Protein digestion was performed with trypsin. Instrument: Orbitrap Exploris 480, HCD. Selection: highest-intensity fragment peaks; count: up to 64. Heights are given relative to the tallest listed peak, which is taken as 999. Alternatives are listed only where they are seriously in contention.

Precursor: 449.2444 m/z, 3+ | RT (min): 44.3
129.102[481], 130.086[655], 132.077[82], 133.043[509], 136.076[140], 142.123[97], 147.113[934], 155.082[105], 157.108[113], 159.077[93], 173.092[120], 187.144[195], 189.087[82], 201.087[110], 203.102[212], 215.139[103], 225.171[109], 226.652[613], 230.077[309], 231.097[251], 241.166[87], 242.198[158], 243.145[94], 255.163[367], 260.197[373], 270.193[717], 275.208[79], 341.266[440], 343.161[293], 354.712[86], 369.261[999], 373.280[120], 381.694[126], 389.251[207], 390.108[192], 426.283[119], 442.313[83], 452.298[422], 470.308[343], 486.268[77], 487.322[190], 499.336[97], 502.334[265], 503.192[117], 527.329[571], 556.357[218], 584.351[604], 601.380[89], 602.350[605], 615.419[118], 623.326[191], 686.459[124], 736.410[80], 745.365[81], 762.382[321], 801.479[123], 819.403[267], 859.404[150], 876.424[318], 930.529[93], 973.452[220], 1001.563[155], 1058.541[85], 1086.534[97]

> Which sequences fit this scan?
1. RIVTGGC[+57.0215]DNLIK (0.90)

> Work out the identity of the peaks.
369.26: b3
147.11: y1
270.19: b2
130.09: y1-NH3
226.65: b4-H2O++
602.35: y5
584.35: b6
527.33: b5
133.04: Imm-C(cam)
129.10: y1-H2O
341.27: a3
452.30: b4-H2O
260.20: y2
255.16: b5-H2O++
470.31: b4
762.38: y6
876.42: y8
230.08: int(DN)
343.16: int(DNL)
819.40: y7
973.45: b9
556.36: a6
187.14: y3++
390.11: int(C[+57.0215]DN)
487.32: y4
242.20: a2
859.40: b8
381.69: y6++
373.28: y3
503.19: int(C[+57.0215]DNL)
1086.53: b10
499.34: a5
159.08: int(TG)
1058.54: a10
442.31: a4

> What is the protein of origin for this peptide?
Protein SEC13 homolog (LOC113505023, A0A7E5WRE9), residues 180 to 191.

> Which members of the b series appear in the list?
b2, b3, b4, b5, b6, b8, b9 and b10.

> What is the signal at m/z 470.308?
m/z 470.308 corresponds to b4, i.e. the first 4 residues (RIVT), charge 1+.

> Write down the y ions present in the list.
y1, y2, y3, y4, y5, y6, y7 and y8.